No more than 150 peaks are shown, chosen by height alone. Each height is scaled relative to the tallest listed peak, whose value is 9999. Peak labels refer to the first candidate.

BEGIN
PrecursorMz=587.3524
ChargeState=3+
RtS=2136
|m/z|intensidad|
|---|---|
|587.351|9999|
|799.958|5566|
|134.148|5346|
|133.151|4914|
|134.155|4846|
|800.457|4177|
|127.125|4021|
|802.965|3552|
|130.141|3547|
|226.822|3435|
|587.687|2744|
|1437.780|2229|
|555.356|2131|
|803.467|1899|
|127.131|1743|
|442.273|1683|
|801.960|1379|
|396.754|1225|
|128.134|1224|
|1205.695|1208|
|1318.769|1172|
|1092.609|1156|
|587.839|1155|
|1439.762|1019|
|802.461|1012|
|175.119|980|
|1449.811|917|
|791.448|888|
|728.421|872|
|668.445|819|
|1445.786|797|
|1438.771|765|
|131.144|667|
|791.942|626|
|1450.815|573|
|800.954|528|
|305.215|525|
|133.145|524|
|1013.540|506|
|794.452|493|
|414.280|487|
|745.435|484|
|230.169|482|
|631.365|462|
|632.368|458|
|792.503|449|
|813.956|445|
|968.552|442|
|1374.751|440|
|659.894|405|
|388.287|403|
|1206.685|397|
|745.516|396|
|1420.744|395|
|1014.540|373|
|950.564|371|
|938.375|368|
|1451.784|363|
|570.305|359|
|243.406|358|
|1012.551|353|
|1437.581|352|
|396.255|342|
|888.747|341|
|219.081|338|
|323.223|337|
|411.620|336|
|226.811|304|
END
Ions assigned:
| m/z | ion |
|---|---|
| 127.13 | reporter |
| 127.13 | reporter |
| 128.13 | reporter |
| 130.14 | reporter |
| 131.14 | reporter |
| 133.15 | reporter |
| 133.15 | reporter |
| 134.15 | reporter |
| 134.16 | reporter |
| 175.12 | y1+ |
| 305.22 | whole tag |
| 396.75 | y4++ |
| 414.28 | a1+ |
| 442.27 | b1+ |
| 555.36 | b2+ |
| 587.35 | p+++ |
| 587.69 | p+++ isotope |
| 659.89 | y9++ |
| 668.45 | b3+ |
| 792.50 | y4+ |
| 968.55 | b6+ |
| 1092.61 | y7+ |
| 1205.70 | y8+ |
| 1318.77 | y9+ |
Possible sequences:
- [TMTpro]-HIIGQDNAK[TMTpro]R - 99%
PTMs: a TMTpro tag on the N-terminus and a TMTpro tag on K9
Calculated monoisotopic mass: 1759.0350 Da
Error: +0.2 ppm
Intensity explained: 56%
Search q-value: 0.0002

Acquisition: Digestion protease: trypsin. The instrument used was Orbitrap Fusion Lumos.